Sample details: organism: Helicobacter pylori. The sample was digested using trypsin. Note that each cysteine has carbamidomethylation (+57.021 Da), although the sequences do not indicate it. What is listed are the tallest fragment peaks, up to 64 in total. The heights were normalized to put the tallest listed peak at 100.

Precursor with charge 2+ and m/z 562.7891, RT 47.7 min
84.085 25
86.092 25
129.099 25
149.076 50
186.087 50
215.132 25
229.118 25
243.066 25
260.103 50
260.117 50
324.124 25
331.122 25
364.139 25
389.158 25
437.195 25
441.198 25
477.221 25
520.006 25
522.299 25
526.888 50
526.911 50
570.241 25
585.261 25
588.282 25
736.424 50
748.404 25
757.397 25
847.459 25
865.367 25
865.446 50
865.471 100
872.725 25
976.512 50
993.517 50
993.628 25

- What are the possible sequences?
  MQETLDFIK (very high, 99%)

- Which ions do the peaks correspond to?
  522.299 -> y4+, 736.424 -> y6+, 865.471 -> y7+, 993.517 -> y8+, 260.103 -> b2+, 865.367 -> b7+, 847.459 -> y7-H2O+, 976.512 -> y8-NH3+, 585.261 -> b5-H2O+